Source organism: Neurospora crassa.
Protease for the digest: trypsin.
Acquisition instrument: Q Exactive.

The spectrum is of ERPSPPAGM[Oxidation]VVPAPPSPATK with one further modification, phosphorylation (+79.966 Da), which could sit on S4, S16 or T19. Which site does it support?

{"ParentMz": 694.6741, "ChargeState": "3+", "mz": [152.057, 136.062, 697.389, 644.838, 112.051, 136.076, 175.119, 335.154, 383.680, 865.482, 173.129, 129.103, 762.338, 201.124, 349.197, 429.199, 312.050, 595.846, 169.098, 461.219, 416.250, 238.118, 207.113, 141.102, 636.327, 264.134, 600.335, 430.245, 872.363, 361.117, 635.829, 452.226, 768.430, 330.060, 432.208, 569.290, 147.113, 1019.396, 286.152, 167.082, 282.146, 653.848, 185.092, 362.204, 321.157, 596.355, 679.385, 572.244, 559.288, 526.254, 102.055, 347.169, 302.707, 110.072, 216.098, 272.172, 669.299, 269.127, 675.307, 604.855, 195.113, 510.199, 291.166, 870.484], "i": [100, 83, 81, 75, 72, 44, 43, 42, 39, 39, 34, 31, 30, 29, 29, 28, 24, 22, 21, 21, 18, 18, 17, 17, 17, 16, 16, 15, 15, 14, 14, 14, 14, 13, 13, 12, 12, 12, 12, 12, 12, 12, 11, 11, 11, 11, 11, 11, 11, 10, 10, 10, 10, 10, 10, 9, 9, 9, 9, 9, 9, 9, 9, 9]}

Ion evidence (y7++ at 349.197, y7 at 697.389 and y9 at 865.482) fits S4, not S16. Ion evidence (y7++ at 349.197, y7 at 697.389 and y9 at 865.482) fits S4, not T19. Assigned site S4: ERPS[Phospho]PPAGM[Oxidation]VVPAPPSPATK.

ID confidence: confident, 99%
Peaks accounted for: 697.389 y7, 865.482 y9, 129.103 y1-H2O, 349.197 y7++, 461.219 b9-H3PO4++, 416.250 y4, 264.134 int PPS-H2O, 600.335 y6, 872.363 b8, 452.226 b4-H3PO4, 768.430 y8, 147.113 y1, 1019.396 b9, 286.152 b2, 282.146 int PPS, 679.385 y7-H2O, 102.055 a1, 269.127 b2-NH3, 510.199 b9++